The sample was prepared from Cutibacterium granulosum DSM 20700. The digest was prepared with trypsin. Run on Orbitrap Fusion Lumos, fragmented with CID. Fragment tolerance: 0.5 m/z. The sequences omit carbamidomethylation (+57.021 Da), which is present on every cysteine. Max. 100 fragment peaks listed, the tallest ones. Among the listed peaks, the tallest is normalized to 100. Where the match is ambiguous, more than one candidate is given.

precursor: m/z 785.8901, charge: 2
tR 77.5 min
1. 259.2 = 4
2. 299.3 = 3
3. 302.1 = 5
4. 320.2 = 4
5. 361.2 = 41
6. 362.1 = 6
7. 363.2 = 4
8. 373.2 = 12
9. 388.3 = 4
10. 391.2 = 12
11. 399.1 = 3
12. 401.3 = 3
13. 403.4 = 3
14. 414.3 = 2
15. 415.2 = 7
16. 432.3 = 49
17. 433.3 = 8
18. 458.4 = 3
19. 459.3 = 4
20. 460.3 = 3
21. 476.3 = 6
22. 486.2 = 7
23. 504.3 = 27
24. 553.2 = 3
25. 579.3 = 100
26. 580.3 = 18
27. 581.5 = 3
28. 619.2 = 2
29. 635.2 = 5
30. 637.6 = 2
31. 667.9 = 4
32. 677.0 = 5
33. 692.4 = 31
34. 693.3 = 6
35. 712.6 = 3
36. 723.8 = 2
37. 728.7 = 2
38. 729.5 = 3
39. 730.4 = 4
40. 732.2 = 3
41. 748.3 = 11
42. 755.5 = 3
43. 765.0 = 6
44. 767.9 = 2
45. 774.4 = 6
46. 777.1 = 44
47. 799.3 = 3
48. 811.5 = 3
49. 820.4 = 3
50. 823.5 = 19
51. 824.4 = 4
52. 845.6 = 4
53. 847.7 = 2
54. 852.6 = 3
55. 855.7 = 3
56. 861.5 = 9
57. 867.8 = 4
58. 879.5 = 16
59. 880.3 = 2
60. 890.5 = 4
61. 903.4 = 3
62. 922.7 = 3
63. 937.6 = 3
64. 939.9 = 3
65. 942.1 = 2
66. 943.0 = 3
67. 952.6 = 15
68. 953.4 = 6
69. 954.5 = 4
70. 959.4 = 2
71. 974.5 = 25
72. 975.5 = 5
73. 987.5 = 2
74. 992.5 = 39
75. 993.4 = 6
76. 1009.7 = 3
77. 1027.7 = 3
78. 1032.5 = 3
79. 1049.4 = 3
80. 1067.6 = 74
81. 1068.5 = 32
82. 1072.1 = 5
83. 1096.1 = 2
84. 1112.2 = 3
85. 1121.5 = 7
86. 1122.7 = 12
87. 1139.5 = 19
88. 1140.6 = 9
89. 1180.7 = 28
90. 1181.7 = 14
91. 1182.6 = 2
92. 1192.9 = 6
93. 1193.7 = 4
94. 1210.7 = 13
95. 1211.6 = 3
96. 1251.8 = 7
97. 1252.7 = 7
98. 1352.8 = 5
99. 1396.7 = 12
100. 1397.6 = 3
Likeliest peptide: FATAIDEMLFAWR
Estimated probability: 0.99
Alternative assignments: none
Mods: none | Precursor error: +0.4 ppm | Matched intensity: 78% | Bonds covered: 11 of 12 | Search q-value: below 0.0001 | Neutral mass: 1569.766 Da | Residues the ladder does not order: F1-A2
Assignments: b3-H2O at 302.1; b3 at 320.2; y2 at 361.2; y2 M+1 at 362.1; b4-H2O at 373.2; b4 at 391.2; y3-H2O at 414.3; y3-NH3 at 415.2; y3 at 432.3; y3 M+1 at 433.3; b5-H2O at 486.2; b5 at 504.3; y4 at 579.3; y4 M+1 at 580.3; y5 at 692.4; y5 M+1 at 693.3; b7-H2O at 730.4; b7 at 748.3; prec-H2O 2+ at 777.1; y6 at 823.5; y6 M+1 at 824.4; b8-H2O at 861.5; b8 at 879.5; b8 M+1 at 880.3; y7 at 952.6; b9-H2O at 974.5; b9-H2O M+1 at 975.5; b9 at 992.5; b9 M+1 at 993.4; y8-H2O at 1049.4; y8 at 1067.6; y8 M+1 at 1068.5; b10-H2O at 1121.5; b10 at 1139.5; b10 M+1 at 1140.6; y9 at 1180.7; y9 M+1 at 1181.7; b11 at 1210.7; b11 M+1 at 1211.6; y11 at 1352.8; b12 at 1396.7; b12 M+1 at 1397.6